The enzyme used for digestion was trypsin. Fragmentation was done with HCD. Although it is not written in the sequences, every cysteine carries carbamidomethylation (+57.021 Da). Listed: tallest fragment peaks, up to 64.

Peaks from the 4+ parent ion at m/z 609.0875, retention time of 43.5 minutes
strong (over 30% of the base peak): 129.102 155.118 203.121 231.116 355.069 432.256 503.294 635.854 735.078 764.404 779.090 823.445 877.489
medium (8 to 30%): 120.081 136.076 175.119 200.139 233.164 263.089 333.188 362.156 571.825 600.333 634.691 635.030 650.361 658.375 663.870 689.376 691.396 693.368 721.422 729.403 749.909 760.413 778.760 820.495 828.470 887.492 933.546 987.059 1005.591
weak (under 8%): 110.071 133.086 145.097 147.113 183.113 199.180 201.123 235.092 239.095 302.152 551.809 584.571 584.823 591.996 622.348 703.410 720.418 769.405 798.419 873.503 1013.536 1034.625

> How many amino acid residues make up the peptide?
The peptide is 22 residues long.

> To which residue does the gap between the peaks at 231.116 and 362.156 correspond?
Here the gap is 131.040, a match for methionine (M) with its residue mass of 131.040.

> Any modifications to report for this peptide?
No, there is none to report.

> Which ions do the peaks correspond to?
203.121 is a(2), 735.078 is y(20)(3+), 231.116 is b(2), 877.489 is y(8), 635.854 is y(12)(2+), 764.404 is y(7), 503.294 is y(5), 432.256 is y(4), 779.090 is y(21)(3+) 13C, 823.445 is y(15)(2+), 887.492 is y(16)(2+), 691.396 is y(19)(3+), 693.368 is y(13)(2+), 658.375 is y(18)(3+), 200.139 is AK internal, 778.760 is y(21)(3+), 333.188 is y(3), 749.909 is y(14)(2+), 120.081 is immonium F, 1005.591 is y(9), 650.361 is y(6), 362.156 is b(3), 635.030 is y(17)(3+) 13C, 571.825 is y(10)(2+), 987.059 is y(18)(2+), 263.089 is MM internal, 175.119 is y(1), 634.691 is y(17)(3+), 600.333 is y(11)(2+), 235.092 is MM-CO internal, 591.996 is y(16)(3+), 110.071 is immonium H, 302.152 is MVA internal

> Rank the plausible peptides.
VMMVAKKFLDAGHKLNFAVASR
P(correct): 99%
Alternatives: -

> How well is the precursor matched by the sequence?
Since the calculated m/z is 609.0869, the error works out to +1.0 ppm.

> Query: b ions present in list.
b2 and b3.

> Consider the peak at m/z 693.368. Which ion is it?
The m/z 693.368 peak is y(13)(2+), meaning the last 13 residues (DAGHKLNFAVASR), charge 2+.